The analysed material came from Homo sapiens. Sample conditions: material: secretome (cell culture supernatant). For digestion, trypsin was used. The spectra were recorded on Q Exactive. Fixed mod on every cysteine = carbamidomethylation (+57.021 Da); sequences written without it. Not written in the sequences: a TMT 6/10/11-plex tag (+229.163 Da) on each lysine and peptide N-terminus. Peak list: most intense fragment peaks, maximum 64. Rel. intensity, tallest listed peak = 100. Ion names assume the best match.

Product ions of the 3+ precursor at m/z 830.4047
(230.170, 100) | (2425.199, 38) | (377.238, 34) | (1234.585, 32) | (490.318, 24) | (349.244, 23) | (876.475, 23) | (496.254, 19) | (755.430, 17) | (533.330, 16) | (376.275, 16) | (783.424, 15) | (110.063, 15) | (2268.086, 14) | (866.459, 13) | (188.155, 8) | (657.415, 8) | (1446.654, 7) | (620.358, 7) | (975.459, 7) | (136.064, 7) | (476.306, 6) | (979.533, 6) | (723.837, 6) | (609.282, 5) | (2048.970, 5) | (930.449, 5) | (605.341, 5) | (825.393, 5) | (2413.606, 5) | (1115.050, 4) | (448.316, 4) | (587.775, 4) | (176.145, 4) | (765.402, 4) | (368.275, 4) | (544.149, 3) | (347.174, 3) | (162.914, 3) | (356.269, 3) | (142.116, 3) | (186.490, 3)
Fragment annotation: 230.170 (intact tag); 349.244 (a1); 376.275 (y1); 377.238 (b1); 448.316 (a2); 476.306 (b2); 490.318 (y2); 496.254 (y6 2+); 533.330 (b3); 605.341 (y3); 609.282 (y8-NH3 2+); 620.358 (b4); 723.837 (y10 2+); 755.430 (a5); 783.424 (b5); 866.459 (b6-CH4SO); 876.475 (y5); 930.449 (b6); 1234.585 (y8); 1446.654 (y10); 2048.970 (y16-CH4SO)
Peptide: FVGSYM(ox)IPDNEDRDDNK
ID confidence: very high
Mods: oxidation on M6 | Molecular formula: C101[13C]8H167N25[15N]2O37S | Monoisotopic mass: 2488.1946 Da | Precursor mass error: -0.9 ppm | Cleavages seen: 13 of 16 | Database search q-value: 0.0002 | Protein: Semaphorin-3E (SEMA3E, O15041) | Protein positions: 227-243 | Protein's organism: Homo sapiens | Precursor neutral mass: 2488.192 Da | Order taken from the database: P8-D9, N10-E11, R13-D14